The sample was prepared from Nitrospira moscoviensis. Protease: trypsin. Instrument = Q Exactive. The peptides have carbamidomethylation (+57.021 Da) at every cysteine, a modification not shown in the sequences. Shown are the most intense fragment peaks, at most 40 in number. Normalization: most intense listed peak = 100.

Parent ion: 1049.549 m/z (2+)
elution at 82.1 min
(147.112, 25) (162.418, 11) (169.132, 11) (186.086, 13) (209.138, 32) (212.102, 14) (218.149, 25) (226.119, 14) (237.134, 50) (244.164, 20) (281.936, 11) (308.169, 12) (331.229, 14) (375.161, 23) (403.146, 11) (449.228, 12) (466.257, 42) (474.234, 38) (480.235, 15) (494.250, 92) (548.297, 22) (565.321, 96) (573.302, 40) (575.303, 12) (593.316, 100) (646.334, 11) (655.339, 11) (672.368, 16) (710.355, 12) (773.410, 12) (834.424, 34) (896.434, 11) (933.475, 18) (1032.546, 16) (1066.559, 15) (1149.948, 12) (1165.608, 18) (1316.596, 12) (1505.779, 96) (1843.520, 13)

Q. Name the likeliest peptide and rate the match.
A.
- WGIHVPNYVVVTSADELAK, probability 99%

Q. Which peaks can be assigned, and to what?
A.
| m/z | ion |
|---|---|
| 593.316 | b5+ |
| 1505.779 | y14+ |
| 565.321 | a5+ |
| 494.250 | b4+ |
| 237.134 | int(HV) |
| 466.257 | a4+ |
| 573.302 | int(PNYVV) |
| 474.234 | int(VPNY) |
| 834.424 | y8+ |
| 209.138 | int(HV-CO) |
| 147.112 | y1+ |
| 218.149 | y2+ |
| 933.475 | y9+ |
| 1165.608 | b10+ |
| 1032.546 | y10+ |
| 672.368 | b6-H2O+ |
| 1066.559 | b9+ |
| 212.102 | int(PN) |
| 331.229 | y3+ |
| 575.303 | y5+ |
| 308.169 | int(GIH) |
| 403.146 | int(SADE) |
| 646.334 | y6+ |

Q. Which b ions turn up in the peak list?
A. b4, b5, b9 and b10.

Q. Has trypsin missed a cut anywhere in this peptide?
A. It has none.

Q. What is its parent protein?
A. ATP-citrate lyase, beta subunit (aclB, A0A0K2G827), residues 16 to 34.